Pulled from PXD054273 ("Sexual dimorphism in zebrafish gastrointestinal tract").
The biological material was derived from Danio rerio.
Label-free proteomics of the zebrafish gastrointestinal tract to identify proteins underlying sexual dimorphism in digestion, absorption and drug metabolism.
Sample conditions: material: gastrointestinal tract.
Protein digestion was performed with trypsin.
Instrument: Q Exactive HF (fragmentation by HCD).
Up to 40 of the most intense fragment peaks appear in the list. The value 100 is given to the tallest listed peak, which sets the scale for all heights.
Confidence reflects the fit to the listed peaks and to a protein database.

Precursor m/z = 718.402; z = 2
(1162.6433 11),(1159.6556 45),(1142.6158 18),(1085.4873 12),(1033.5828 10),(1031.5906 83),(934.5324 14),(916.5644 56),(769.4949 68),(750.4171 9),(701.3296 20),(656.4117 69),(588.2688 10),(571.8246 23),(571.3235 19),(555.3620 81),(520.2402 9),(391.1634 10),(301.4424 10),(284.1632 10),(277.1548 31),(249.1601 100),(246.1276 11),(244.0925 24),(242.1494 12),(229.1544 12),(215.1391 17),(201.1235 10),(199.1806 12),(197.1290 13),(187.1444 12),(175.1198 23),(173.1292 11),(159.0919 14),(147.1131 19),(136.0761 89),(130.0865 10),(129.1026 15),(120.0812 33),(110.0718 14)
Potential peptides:
#1 YLQDFLTPVLAR (0.99)
PTMs: none; Calculated monoisotopic mass: 1434.7871 Da; Bond coverage: 7 of 11; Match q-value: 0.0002; Source protein: E3 ubiquitin-protein ligase rnf213-beta (rnf213b, A0A0R4I9Y1); Protein positions: 3587-3598; Precursor neutral mass: 1434.789 Da
What each peak is: 175.1198 [y1 +R], 555.3620 [y5], 656.4117 [y6 +T], 769.4949 [y7 +L], 916.5644 [y8 +F], 1031.5906 [y9 +D], 1159.6556 [y10 +Q], 277.1548 [b2 +YL], 520.2402 [b4 +QD], 1142.6158 [y10-NH3], 571.3235 [y10-H2O^2+], 249.1601 [a2], 187.1444 [internal LT-CO], 197.1290 [internal PV], 215.1391 [internal LT], 242.1494 [internal LQ], 244.0925 [internal QD], 391.1634 [internal QDF], 120.0812 [imm F], 136.0761 [imm Y], 571.8246 [y10-H2O^2+ M+1]